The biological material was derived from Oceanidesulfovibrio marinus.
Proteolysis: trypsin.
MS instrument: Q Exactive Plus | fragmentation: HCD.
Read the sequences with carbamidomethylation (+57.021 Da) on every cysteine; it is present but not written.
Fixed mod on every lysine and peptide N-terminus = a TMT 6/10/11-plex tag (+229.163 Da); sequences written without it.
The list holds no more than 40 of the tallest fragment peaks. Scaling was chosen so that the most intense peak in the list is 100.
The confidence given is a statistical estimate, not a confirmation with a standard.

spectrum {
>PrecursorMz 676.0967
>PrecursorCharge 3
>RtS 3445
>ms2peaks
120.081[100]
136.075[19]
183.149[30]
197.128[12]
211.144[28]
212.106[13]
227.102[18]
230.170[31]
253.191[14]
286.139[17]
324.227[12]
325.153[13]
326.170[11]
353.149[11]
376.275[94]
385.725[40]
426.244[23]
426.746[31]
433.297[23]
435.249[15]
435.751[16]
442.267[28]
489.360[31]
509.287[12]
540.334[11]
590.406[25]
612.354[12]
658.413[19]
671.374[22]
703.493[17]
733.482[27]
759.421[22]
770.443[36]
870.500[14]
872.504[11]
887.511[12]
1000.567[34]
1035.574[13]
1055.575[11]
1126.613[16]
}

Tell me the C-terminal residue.
Lysine, written K.

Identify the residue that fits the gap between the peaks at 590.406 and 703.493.
With a residue mass of 113.084, leucine or isoleucine (L/I) matches the gap of 113.087.

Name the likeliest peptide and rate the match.
VGPEFLQPLLLTLK 99%

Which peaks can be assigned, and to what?
imm. F 120.081 | tag ion 230.170 | int PLL 324.227 | y1 376.275 | y2 489.360 | y3 590.406 | b4 612.354 | y4 703.493 | b5 759.421 | b6 872.504 | b7 1000.567

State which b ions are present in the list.
b4, b5, b6 and b7.

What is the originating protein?
Molybdenum transport system permease (modB, A0A6P1ZJ66), residues 8 to 21.

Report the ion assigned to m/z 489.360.
The ion y2 gives the peak at m/z 489.360; it corresponds to the last 2 residues (LK), charge 1+.